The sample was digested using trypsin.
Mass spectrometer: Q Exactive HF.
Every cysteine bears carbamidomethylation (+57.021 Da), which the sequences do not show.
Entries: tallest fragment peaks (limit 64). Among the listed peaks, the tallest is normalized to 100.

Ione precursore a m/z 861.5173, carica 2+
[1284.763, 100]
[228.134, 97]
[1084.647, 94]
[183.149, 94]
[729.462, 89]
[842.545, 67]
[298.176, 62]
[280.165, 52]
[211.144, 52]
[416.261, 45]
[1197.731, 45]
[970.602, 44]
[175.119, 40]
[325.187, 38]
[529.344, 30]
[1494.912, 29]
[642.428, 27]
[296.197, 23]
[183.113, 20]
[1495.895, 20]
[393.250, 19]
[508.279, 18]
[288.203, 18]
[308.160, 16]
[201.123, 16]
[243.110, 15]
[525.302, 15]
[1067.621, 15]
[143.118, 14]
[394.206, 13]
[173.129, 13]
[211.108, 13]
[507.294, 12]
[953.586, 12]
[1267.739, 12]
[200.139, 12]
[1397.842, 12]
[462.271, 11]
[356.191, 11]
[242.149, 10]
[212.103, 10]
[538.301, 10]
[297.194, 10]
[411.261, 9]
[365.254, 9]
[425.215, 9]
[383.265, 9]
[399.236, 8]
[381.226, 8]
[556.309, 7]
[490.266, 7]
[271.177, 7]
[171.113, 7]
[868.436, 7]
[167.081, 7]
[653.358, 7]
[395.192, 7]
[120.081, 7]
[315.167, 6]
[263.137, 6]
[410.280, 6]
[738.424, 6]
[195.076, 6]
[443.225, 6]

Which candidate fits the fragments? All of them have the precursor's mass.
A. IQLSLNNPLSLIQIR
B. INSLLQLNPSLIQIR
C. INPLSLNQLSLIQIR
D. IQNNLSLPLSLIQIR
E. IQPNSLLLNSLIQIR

C, that is, INPLSLNQLSLIQIR.

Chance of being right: 99%
Annotation: [(173.129, "int LS-CO"), (175.119, "y1"), (183.113, "int LS-H2O"), (183.149, "int PL-CO"), (200.139, "a2"), (201.123, "int LS"), (211.108, "b2-NH3"), (211.144, "int PL"), (212.103, "int NP"), (228.134, "b2"), (242.149, "int QL"), (243.110, "int NQ"), (271.177, "y2-NH3"), (280.165, "int PLS-H2O"), (288.203, "y2"), (297.194, "a3"), (298.176, "int PLS"), (308.160, "b3-NH3"), (315.167, "int SLN"), (325.187, "b3"), (356.191, "int LNQ"), (399.236, "y3-NH3"), (411.261, "int PLSL"), (416.261, "y3"), (443.225, "int SLNQ"), (507.294, "b5-H2O"), (508.279, "b5-NH3"), (525.302, "b5"), (529.344, "y4"), (642.428, "y5"), (653.358, "int PLSLNQ"), (729.462, "y6"), (842.545, "y7"), (953.586, "y8-NH3"), (970.602, "y8"), (1067.621, "y9-NH3"), (1084.647, "y9"), (1197.731, "y10"), (1267.739, "y11-NH3"), (1284.763, "y11"), (1397.842, "y12"), (1494.912, "y13")]